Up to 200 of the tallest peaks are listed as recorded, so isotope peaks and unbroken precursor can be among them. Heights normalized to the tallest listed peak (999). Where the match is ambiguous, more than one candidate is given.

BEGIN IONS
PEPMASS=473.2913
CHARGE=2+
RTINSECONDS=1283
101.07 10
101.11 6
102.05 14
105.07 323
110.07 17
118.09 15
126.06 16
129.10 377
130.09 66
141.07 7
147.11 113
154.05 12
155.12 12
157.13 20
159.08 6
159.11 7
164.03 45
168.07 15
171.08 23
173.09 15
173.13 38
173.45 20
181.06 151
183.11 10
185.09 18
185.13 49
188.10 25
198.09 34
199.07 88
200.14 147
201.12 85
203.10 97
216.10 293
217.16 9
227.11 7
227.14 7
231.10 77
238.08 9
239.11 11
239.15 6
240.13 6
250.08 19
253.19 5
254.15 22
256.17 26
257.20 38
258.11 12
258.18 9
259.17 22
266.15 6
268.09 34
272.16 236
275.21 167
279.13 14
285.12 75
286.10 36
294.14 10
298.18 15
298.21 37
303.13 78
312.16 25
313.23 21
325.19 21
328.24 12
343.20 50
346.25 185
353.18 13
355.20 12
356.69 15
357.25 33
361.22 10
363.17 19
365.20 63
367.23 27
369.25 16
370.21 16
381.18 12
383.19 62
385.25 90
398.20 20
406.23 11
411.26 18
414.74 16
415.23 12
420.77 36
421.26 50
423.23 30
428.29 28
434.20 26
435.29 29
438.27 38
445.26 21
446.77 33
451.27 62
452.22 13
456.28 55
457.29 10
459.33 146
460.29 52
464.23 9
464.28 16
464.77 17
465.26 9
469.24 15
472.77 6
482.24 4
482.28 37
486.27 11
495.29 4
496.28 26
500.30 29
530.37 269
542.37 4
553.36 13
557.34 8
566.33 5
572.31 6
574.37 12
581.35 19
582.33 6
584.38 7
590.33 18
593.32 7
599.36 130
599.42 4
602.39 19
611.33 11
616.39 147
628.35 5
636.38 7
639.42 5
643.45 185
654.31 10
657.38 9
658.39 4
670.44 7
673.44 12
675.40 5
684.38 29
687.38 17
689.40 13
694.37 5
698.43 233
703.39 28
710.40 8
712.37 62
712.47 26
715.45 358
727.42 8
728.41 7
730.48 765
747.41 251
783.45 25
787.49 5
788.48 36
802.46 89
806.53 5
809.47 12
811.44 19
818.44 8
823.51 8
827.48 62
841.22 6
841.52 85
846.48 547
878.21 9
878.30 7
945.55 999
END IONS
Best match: SQSLALAKK
Confidence in the match: confident
Formula: C41H76N12O13
Calculated mass: 944.5655 Da
Mass error: +2.7 ppm
Matched intensity: 39%
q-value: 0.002
Source protein: Probable ATP-dependent RNA helicase DDX47 (DDX47, Q9H0S4)
Neutral mass: 944.568 Da
Peaks accounted for:
- y_1, 147.11
- y_2, 275.21
- y_3, 346.25
- y_4, 459.33
- y_5, 530.37
- y_6, 643.45
- y_7, 730.48
- b_2, 216.10
- b_3, 303.13
- y_1-H2O, 129.10
- y_1-NH3, 130.09
- y_2-H2O, 257.20
- y_2-NH3, 258.18
- y_3-H2O, 328.24
- y_7-H2O, 712.47
- y_8-NH3, 841.52
- y_8-H2O++, 420.77
- y_8-NH3++, 421.26
- b_2-H2O, 198.09
- b_2-NH3, 199.07
- b_3-H2O, 285.12
- b_3-NH3, 286.10
- b_4-H2O, 398.20
- b_5-H2O, 469.24
- a_2, 188.10
- internal SLA-H2O, 254.15
- internal ALA, 256.17
- internal SLA, 272.16
- internal LAL, 298.21
- internal LAK, 313.23
- internal LALA, 369.25
- internal SLAL, 385.25
- Imm-Q, 101.07
- Imm-K, 101.11

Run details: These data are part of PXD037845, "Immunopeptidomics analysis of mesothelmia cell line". This sample is of Homo sapiens origin. Digestion enzyme: none used. Spectra from Orbitrap Fusion.